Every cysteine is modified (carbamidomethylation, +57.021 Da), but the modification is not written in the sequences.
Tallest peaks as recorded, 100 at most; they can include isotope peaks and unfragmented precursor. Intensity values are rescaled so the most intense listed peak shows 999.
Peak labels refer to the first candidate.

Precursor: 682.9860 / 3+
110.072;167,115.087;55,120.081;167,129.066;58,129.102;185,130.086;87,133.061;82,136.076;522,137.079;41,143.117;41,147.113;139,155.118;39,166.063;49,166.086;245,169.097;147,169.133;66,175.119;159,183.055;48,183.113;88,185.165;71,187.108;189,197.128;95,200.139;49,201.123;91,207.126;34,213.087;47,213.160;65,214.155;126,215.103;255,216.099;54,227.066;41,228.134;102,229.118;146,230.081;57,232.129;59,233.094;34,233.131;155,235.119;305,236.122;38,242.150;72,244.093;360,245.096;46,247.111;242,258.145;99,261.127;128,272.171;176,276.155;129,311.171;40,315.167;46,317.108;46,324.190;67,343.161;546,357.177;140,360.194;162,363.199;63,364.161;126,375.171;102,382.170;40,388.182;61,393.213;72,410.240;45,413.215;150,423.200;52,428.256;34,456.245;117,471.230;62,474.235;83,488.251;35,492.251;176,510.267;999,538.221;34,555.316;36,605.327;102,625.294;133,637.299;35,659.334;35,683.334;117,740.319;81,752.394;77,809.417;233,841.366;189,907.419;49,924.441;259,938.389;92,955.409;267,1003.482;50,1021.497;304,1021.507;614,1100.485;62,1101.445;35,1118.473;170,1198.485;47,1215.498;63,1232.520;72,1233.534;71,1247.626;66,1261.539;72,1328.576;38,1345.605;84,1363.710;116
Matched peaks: 147.113 y1 | 276.155 y2 | 413.215 y3 | 510.267 y4 | 625.294 y5 | 740.319 y6 | 841.366 y7 | 955.409 y8 | 1118.473 y9 | 1232.520 y10 | 1345.605 y11 | 215.103 b2 | 343.161 b3 | 456.245 b4 | 555.316 b5 | 129.102 y1-H2O | 130.086 y1-NH3 | 258.145 y2-H2O | 938.389 y8-NH3 | 1101.445 y9-NH3 | 1215.498 y10-NH3 | 1328.576 y11-NH3 | 187.108 a2 | 315.167 a3 | 357.177 DQI internal | 360.194 IVM[Oxidation] internal | 364.161 PHE internal | 375.171 M[Oxidation]LN internal | 474.235 VM[Oxidation]LN internal | 488.251 QIVM[Oxidation] internal | 110.072 immonium H | 136.076 immonium Y | 137.079 immonium Y isotope
ID: VDQIVM[Oxidation]LNYNTDDPHEK
Posterior probability: 0.99
Modifications: oxidation on M6
Elemental formula: C87H135N23O32S
Monoisotopic mass: 2045.9364 Da
Error: -0.1 ppm
Source protein: RING-type E3 ubiquitin transferase (LOC118268559, A0A9R0D421)
Protein positions: 264-280
Precursor neutral mass: 2045.936 Da
Order taken from the database: V1-D2

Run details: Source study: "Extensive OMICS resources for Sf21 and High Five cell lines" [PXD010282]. Species in the dataset: Spodoptera frugiperda and Trichoplusia ni. The sample: strain: Sf21; material: cells; extract: tryptic peptides, high pH reversed-phase prefractionated; method: MaxQuant Andromeda peak list, HCD FTMS. Proteolysis was carried out with trypsin. Where isotope peaks gave a fragment's charge, it was converted to its singly charged m/z.